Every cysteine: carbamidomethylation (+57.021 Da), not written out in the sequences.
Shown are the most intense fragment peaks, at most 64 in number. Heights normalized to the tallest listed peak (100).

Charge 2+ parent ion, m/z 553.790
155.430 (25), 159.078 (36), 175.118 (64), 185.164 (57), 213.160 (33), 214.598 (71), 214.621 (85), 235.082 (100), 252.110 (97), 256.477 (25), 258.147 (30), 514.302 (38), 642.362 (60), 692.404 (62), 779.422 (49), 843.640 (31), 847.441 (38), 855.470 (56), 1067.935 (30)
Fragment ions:
y1 175.118
b2-17 235.082
b2 252.110
y6 692.404
y7 855.470
Top candidate: NHYLAAVYR
Confidence in the match: 90%
Elemental formula: C51H75N15O13 | Explained intensity: 38% | Cleavages seen: 3 of 8 | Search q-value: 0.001 | Protein: Probable molybdenum cofactor guanylyltransferase (mobA, P9WJQ9) | Protein's organism: Mycobacterium tuberculosis | Neutral mass: 1105.565 Da

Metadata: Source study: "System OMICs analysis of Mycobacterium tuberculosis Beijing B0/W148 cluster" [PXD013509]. The sample comes from Mycobacterium tuberculosis. Cells grown statically in Middlebrook 7H9 with OADC, bead-beating lysis, SDS/DTT, 1D SDS-PAGE, in-gel trypsin digestion (fractionated or total load), C18 cleanup; nano-LC C18 with Q Exactive HF, data-dependent top-25 HCD. Conditions of this sample: material: cells; medium: Middlebrook 7H9 with OADC; extract: whole-cell lysate, in-gel trypsin digest. Protein digestion was performed with trypsin.